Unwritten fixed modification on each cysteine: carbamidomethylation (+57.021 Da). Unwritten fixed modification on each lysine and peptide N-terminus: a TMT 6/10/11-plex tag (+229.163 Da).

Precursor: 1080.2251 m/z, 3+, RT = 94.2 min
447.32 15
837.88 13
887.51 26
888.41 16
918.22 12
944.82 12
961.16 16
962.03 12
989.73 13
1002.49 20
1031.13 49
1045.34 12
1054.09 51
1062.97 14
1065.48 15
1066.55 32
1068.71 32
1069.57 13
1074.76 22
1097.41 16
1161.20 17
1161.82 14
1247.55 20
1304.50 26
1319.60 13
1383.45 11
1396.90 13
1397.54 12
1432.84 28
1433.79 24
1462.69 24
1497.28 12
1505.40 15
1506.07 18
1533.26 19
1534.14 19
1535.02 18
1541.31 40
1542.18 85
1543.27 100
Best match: SGPFGQIFRPD[-18.0106]NFVFGQSGAGNNWAK
Reliability: speculative, 20%
Alternatives: S[-18.0106]GPFGQIFRPDNFVFGQSGAGNNWAK, speculative, 15%
Positional isomers that this scan does not fully resolve.
Peak identities under the best match:
447.32	y2
837.88	b13++
887.51	b14++
961.16	b15++
1097.41	b18++
1161.20	b20++
1396.90	b24++
989.73	b16++ or y7

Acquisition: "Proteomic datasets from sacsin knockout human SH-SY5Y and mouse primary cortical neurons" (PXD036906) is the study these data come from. Biological source: Mus musculus. The digesting enzyme was trypsin. For these spectra the fragmentation method was CID. Fragments were measured at unit resolution, so match them within 0.5 m/z.